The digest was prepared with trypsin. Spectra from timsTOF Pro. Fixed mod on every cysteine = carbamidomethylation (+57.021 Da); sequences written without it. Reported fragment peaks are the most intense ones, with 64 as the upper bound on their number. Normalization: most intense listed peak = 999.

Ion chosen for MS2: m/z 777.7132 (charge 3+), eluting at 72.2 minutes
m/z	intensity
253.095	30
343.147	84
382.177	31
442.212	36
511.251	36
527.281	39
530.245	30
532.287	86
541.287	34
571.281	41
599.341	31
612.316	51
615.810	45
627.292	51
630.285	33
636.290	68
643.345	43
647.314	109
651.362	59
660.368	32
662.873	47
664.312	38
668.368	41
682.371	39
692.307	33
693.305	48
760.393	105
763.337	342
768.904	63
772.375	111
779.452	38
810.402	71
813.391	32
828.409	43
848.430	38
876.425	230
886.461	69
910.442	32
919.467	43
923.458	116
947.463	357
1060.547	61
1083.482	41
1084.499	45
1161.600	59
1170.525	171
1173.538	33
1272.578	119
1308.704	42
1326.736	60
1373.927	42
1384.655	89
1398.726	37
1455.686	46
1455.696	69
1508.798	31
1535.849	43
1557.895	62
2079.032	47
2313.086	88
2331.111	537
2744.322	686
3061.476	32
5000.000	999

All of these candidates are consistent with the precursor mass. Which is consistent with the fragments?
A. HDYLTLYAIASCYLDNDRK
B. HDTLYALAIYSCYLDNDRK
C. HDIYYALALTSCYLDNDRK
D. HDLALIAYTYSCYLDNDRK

C, that is, HDIYYALALTSCYLDNDRK. Matches (b and y ions) = 10 for A, 10 for B, 18 for C and 9 for D.

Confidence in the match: near certain
Interpreted peaks:
b2+: 253.10
b6++: 382.18
y4+: 532.29
b11-H2O++: 615.81
y10-H2O++: 627.29
y5-NH3+: 630.29
y10++: 636.29
y5+: 647.31
a5+: 664.31
b5+: 692.31
y6+: 760.39
b6+: 763.34
a7+: 848.43
b7+: 876.43
a8+: 919.47
y7+: 923.46
b8+: 947.46
b9+: 1060.55
y8+: 1083.48
b18-NH3++: 1084.50
b10+: 1161.60
y9+: 1170.53
y11+: 1384.66
y12+: 1455.69
y17+: 2079.03
p+: 2331.11